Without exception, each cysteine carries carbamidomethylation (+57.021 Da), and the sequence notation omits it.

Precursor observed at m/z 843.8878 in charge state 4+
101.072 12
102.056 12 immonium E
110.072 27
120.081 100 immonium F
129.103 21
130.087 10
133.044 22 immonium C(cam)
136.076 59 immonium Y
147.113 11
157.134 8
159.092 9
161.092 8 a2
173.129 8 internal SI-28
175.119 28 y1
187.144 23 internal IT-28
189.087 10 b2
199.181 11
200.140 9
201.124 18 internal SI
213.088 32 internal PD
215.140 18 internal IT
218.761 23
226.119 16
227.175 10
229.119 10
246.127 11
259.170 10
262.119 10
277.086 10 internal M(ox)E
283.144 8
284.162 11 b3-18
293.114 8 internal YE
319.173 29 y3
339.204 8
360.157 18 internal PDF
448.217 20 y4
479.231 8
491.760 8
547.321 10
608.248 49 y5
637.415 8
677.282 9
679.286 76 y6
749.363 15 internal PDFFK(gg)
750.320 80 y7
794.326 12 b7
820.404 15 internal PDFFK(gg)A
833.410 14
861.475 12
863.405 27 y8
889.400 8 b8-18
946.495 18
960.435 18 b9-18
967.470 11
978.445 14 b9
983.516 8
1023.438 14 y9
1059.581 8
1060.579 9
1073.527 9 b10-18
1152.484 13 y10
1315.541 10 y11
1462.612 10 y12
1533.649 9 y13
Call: TSITDM(ox)ELALPDFFK(gg)AFYECLAACEGSR (99%)
Mods: oxidation on M6 and a diglycine remnant of ubiquitin on K15; Chemical formula: C147H222N36O49S3; Theoretical neutral mass: 3371.5149 Da; Precursor error: +2.1 ppm; Backbone bonds with an ion: 15 of 27; Protein: Cartilage-associated protein (CRTAP, O75718); Protein positions: 224-251; Organism: Homo sapiens; Neutral mass: 3371.522 Da

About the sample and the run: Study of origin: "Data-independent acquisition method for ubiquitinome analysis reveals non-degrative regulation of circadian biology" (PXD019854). The sample derives from Homo sapiens. The digesting enzyme was trypsin. Fragmentation was carried out by HCD, with Q Exactive as the instrument.